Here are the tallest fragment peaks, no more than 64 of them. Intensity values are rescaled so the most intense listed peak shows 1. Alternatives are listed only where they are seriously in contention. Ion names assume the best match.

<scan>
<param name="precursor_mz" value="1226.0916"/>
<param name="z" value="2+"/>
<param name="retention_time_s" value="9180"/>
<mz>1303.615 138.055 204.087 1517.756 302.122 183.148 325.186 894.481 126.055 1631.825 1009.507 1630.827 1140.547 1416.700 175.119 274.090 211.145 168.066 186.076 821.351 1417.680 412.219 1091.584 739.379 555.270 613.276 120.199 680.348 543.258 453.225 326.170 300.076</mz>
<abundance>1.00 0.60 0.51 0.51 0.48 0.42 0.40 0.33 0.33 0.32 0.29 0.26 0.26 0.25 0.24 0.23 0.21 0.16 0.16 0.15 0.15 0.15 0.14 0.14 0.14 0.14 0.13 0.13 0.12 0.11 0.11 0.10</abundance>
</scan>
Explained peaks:
175.119	y1 +R
453.225	y3 +FM
680.348	y5 +NI
894.481	y7 +TL
1009.507	y8 +D
1140.547	y9 +M
1303.615	y10 +Y
1416.700	y11 +I
1517.756	y12 +T
1630.827	y13 +L
821.351	b7
183.148	int(PI-CO)
211.145	int(PI)
325.186	int(PIN)
326.170	int(DPI)
412.219	int(PINS)
543.258	int(PINSM)
1631.825	y13 isotope
Leading candidate: YDPINSMLTIYMDTLNIFMR, 0.99
Modified residues: none
Formula: C110H171N25O32S3
Theoretical neutral mass: 2450.1684 Da
Mass error: +0.1 ppm
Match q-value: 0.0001
Organism: Mus musculus

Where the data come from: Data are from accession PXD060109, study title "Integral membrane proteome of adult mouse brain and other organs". The sample comes from Mus musculus. Digest: trypsin.